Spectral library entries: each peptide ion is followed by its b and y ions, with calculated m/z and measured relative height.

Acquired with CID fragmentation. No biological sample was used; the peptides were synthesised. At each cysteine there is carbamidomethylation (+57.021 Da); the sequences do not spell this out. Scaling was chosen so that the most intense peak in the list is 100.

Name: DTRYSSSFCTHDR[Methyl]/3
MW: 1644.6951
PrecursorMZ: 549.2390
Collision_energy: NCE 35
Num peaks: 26
189.135 25 y(1)
221.114 12 y(3)^2+
271.638 25 y(4)^2+
304.162 19 y(2)
351.653 31 y(5)^2+
355.659 12 b(6)^2+
373.183 6 b(3)
399.175 6 b(7)^2+
425.187 50 y(6)^2+
441.220 62 y(3)
468.703 25 y(7)^2+
472.709 12 b(8)^2+
512.219 19 y(8)^2+
536.246 6 b(4)
542.268 100 y(4)
603.248 6 b(10)^2+
623.278 12 b(5)
637.267 12 y(10)^2+
671.778 19 b(11)^2+
702.299 69 y(5)
710.310 37 b(6)
715.318 6 y(11)^2+
729.291 37 b(12)^2+
797.342 50 b(7)
849.367 19 y(6)
944.411 37 b(8)

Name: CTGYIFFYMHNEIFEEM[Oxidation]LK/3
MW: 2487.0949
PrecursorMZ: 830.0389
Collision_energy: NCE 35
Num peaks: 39
262.086 4 b(2)
319.107 5 b(3)
406.697 1 y(6)^2+
407.232 3 y(3)
463.239 1 y(7)^2+
482.170 9 b(4)
527.760 1 y(8)^2+
536.275 5 y(4)
584.781 3 y(9)^2+
595.254 7 b(5)
653.311 9 y(10)^2+
660.781 3 b(10)^2+
665.317 12 y(5)
717.802 11 b(11)^2+
718.831 7 y(11)^2+
742.323 4 b(6)
782.323 14 b(12)^2+
800.363 23 y(12)^2+
812.386 53 y(6)
838.865 1 b(13)^2+
873.897 10 y(13)^2+
889.391 4 b(7)
912.400 3 b(14)^2+
925.470 9 y(7)
947.431 72 y(14)^2+
976.921 3 b(15)^2+
1003.973 20 y(15)^2+
1041.442 2 b(16)^2+
1052.455 2 b(8)
1054.513 4 y(8)
1085.505 26 y(16)^2+
1114.016 100 y(17)^2+
1114.960 49 b(17)^2+
1164.539 9 y(18)^2+
1168.555 7 y(9)
1171.502 3 b(18)^2+
1183.495 2 b(9)
1305.614 3 y(10)
1436.655 1 y(11)

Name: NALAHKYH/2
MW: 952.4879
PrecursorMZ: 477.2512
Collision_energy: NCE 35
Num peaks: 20
156.077 24 y(1)
186.087 15 b(2)
254.137 2 b(5)^2+
292.651 8 y(4)^2+
299.171 60 b(3)
318.185 2 b(6)^2+
319.140 20 y(2)
328.169 6 y(5)^2+
370.208 15 b(4)
384.711 79 y(6)^2+
399.716 5 b(7)^2+
420.230 33 y(7)^2+
447.235 20 y(3)
507.267 13 b(5)
584.294 70 y(4)
635.362 15 b(6)
655.331 100 y(5)
768.415 33 y(6)
798.426 34 b(7)
839.452 1 y(7)

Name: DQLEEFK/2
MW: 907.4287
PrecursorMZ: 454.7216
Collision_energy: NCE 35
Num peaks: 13
147.113 5 y(1)
244.093 42 b(2)
276.637 2 y(4)^2+
294.181 25 y(2)
357.177 10 b(3)
397.208 2 y(6)^2+
423.224 20 y(3)
486.219 5 b(4)
552.266 53 y(4)
615.262 9 b(5)
665.350 100 y(5)
762.330 5 b(6)
793.409 1 y(6)